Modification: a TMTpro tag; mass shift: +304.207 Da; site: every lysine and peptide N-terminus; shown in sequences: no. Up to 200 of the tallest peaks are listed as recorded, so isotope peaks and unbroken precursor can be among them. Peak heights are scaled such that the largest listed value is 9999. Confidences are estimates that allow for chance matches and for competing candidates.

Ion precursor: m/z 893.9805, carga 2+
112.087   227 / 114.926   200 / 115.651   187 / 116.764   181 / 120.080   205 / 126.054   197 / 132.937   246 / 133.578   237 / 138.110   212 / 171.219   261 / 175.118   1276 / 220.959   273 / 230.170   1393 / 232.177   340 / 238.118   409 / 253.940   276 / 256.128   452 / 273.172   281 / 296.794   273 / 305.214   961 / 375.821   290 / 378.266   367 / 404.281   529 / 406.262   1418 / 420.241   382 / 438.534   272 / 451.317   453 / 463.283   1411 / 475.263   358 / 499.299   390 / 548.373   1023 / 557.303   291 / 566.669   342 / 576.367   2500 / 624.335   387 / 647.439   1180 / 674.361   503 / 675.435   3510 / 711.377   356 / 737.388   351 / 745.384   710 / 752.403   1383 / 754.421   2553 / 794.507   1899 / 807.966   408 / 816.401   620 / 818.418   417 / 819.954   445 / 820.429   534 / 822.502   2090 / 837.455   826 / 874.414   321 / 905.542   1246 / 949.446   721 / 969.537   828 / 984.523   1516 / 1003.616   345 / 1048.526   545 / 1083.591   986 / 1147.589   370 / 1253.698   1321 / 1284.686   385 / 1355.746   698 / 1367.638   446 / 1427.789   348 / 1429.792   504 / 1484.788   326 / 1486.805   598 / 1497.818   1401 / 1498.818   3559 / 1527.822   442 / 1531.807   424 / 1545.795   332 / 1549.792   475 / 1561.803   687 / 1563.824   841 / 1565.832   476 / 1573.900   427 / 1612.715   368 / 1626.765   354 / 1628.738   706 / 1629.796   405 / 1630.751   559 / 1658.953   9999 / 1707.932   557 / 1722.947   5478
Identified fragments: 112.087 [Imm-R-NH3]; 120.080 [Imm-F]; 175.118 [y1]; 238.118 [internal-PGT-H2O]; 256.128 [internal-PGT]; 305.214 [tag ion]; 378.266 [a1]; 406.262 [b1]; 463.283 [b2]; 499.299 [y4-CH4SO]; 548.373 [a3]; 576.367 [b3]; 647.439 [a4]; 675.435 [b4]; 754.421 [y7-CH4SO]; 794.507 [a5]; 818.418 [y7]; 822.502 [b5]; 905.542 [b6-CH4SO]; 969.537 [b6]; 1048.526 [y9-CH4SO]; 1147.589 [y10-CH4SO]
Proposed sequence: TGLVFM(ox)PGTIQM(ox)R - 0.99
Error: +1.3 ppm; Share of listed intensity explained: 34%; Backbone bonds with an ion: 7 of 12; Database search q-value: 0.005; Protein match: Acyl-coenzyme A synthetase ACSM2, mitochondrial (Acsm2, Q8K0L3); Precursor neutral mass: 1785.946 Da; Stretches of unproven order: P7-M12

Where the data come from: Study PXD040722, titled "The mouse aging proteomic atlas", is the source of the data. Organism of origin: Mus musculus. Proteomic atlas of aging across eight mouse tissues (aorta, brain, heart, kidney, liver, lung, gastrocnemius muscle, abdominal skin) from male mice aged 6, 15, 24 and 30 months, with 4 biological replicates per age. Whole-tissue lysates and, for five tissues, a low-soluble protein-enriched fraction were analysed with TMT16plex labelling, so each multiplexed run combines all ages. Proteins were subjected to digestion with trypsin. Note that the instrument was Orbitrap Fusion Lumos.